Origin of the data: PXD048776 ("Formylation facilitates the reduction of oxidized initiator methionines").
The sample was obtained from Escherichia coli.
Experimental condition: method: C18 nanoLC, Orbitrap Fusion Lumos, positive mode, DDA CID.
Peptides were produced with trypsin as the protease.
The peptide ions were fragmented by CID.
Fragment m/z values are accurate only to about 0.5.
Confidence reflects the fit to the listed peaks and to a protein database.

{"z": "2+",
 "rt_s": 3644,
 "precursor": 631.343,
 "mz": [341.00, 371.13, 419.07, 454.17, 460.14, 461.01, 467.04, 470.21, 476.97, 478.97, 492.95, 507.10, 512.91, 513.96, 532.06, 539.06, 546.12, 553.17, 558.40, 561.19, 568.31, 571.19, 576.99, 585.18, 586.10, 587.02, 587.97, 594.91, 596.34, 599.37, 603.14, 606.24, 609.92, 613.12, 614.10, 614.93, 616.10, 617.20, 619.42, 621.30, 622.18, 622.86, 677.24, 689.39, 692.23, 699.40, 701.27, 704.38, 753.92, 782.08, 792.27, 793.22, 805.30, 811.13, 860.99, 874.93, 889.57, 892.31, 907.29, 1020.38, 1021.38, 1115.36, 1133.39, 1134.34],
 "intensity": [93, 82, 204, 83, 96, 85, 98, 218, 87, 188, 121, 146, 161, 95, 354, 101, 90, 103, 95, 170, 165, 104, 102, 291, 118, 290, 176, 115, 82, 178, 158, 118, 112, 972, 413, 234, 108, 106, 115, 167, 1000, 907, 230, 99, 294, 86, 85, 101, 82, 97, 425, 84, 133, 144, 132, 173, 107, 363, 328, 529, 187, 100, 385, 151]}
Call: KLIDDAVAW(diox)AK, 85%
Molecular formula: C57H92N14O18; Calculated mass: 1260.6714 Da; Matched intensity: 35%; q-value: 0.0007; Source protein: Transaldolase B (talB, P0A871); Organism: Escherichia coli; Order not fixed by the main ion series: A8-K11
Fragment annotation: y3-NH3+ = 419.07 | y8++ = 454.17 | b4+ = 470.21 | y4+ = 507.10 | b5+ = 585.18 | b5+ iso1 = 586.10 | y5+ = 606.24 | precursor-H2O++ = 622.18 | y6+ = 677.24 | y7+ = 792.27 | y7+ iso1 = 793.22 | y8+ = 907.29 | y9+ = 1020.38 | y9+ iso1 = 1021.38 | y10+ = 1133.39 | y10+ iso1 = 1134.34